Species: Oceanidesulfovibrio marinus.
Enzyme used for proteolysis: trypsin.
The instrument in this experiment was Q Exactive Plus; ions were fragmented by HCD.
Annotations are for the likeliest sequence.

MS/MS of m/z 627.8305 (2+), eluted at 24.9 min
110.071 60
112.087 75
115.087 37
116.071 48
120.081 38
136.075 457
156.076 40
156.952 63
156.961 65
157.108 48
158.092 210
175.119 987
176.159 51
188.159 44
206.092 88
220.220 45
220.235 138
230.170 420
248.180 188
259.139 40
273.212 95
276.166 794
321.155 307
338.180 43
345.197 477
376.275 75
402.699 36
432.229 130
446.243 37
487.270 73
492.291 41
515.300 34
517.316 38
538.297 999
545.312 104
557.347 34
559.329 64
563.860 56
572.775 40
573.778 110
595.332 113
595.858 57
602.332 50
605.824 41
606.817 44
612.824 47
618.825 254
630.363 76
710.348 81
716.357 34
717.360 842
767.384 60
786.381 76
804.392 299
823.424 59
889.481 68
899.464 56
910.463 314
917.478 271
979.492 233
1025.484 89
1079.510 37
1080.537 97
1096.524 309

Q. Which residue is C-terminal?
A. R = arginine.

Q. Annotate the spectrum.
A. 112.09 imm R-17, 136.08 imm Y, 157.11 y1-18, 158.09 y1-17, 175.12 y1, 230.17 whole tag, 321.16 y2-17, 338.18 y2, 345.20 b1, 432.23 b2, 517.32 a3, 538.30 y4, 545.31 b3, 602.33 b4, 618.83 precursor-18^2+, 710.35 y6, 717.36 b5, 786.38 b6-18, 804.39 b6, 823.42 y7, 889.48 a7, 899.46 b7-18, 910.46 y8, 917.48 b7, 1080.54 b8

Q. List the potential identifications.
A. (tmt)-DSIGDSLYR 0.99